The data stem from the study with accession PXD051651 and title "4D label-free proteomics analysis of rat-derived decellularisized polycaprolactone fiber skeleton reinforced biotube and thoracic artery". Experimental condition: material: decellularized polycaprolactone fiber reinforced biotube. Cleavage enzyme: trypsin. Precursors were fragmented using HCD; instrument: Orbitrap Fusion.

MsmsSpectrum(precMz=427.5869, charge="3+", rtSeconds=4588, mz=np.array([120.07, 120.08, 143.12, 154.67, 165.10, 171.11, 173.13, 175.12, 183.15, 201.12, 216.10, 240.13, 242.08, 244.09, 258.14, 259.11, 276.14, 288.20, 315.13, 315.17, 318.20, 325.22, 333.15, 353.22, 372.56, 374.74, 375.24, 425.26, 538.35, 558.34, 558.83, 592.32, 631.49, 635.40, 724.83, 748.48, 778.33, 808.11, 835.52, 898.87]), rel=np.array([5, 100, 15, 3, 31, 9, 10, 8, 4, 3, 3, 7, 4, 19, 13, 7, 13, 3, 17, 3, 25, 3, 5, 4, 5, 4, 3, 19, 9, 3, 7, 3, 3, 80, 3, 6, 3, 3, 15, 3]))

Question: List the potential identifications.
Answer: FQGLSLPIHLR
ID confidence: 0.99

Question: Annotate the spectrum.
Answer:
175.12: y1
288.20: y2
425.26: y3
538.35: y4
635.40: y5
318.20: y5²⁺
748.48: y6
374.74: y6²⁺
835.52: y7
276.14: b2
333.15: b3
558.34: y10-H2O²⁺
558.83: y10-NH3²⁺
259.11: b2-NH3
143.12: int(GL-CO)
171.11: int(GL)
173.13: int(LS-CO)
201.12: int(LS)
240.13: int(GLS-H2O)
258.14: int(GLS)
120.08: immonium F

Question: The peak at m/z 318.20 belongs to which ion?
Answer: That peak, m/z 318.20, is y5²⁺: the last 5 residues (PIHLR), charge 2+.

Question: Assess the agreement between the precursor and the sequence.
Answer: m/z calculated: 427.5873. Resulting error: -1.0 ppm.

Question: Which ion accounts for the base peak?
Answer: Ion immonium F is the peak at m/z 120.08: the immonium ion of phenylalanine.